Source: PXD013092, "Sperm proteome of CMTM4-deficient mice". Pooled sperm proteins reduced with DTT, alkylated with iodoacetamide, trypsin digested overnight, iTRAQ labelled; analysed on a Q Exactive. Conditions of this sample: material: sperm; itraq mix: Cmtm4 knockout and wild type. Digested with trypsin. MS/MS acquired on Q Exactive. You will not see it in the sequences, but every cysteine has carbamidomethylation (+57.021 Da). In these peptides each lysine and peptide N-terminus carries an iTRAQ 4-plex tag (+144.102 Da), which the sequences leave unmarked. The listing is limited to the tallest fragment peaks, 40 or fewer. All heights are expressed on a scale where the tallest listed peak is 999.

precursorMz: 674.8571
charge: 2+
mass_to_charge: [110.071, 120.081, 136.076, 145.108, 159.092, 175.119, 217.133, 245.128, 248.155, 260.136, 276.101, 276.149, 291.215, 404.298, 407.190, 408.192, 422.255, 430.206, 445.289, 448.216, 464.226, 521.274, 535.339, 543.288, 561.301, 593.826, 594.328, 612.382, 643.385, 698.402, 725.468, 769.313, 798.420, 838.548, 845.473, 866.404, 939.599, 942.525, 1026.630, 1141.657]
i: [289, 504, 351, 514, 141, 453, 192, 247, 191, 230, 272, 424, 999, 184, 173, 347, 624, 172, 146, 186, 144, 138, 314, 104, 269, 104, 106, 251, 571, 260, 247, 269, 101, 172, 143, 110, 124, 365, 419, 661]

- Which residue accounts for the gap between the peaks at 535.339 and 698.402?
  The two peaks differ by 163.063; this matches tyrosine (Y), residue mass 163.063.

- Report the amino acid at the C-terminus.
  The residue is lysine (K).

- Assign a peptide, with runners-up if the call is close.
  MMPFYLMK, 99%

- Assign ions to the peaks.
  291.215 y1, 422.255 y2, 145.108 whole tag, 120.081 F immonium, 276.149 b1, 942.525 y6, 136.076 Y immonium, 408.192 int(PFY), 535.339 y3, 698.402 y4, 248.155 a1, 407.190 b2, 845.473 y5, 521.274 int(PFYL)

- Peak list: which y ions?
  y1, y2, y3, y4, y5 and y6.

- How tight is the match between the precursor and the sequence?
  Error 0.0 ppm vs. calculated m/z 674.8571.